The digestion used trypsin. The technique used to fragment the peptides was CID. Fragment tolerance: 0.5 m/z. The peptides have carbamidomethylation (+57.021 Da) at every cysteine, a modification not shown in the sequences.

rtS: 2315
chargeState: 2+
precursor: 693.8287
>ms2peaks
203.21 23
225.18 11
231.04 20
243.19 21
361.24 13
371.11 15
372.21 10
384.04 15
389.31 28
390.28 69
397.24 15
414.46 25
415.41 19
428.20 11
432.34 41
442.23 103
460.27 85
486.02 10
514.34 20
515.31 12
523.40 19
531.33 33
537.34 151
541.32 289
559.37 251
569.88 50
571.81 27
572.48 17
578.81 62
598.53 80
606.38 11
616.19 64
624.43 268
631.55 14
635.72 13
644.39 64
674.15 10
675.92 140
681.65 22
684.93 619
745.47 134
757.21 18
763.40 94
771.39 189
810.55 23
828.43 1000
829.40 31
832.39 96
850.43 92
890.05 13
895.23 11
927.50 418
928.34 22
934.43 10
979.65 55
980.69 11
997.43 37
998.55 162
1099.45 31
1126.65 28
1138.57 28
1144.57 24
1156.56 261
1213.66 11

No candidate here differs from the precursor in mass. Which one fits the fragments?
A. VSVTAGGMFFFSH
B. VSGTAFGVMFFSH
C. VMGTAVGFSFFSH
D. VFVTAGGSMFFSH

Option C.

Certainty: confident
Peaks accounted for:
- 243.19: y2
- 390.28: y3
- 537.34: y4
- 624.43: y5
- 771.39: y6
- 828.43: y7
- 927.50: y8
- 998.55: y9
- 1099.45: y10
- 1156.56: y11
- 578.81: y11²⁺
- 644.39: y12²⁺
- 231.04: b2
- 389.31: b4
- 460.27: b5
- 559.37: b6
- 763.40: b8
- 850.43: b9
- 997.43: b10
- 1144.57: b11
- 810.55: y7-H2O
- 1138.57: y11-H2O
- 569.88: y11-H2O²⁺
- 442.23: b5-H2O
- 541.32: b6-H2O
- 745.47: b8-H2O
- 832.39: b9-H2O
- 979.65: b10-H2O
- 1126.65: b11-H2O
- 1213.66: b12-H2O
- 203.21: a2
- 432.34: a5
- 531.33: a6
- 684.93: p-H2O²⁺
- 829.40: y7 iso1
- 928.34: y8 iso1
- 980.69: b10-H2O iso1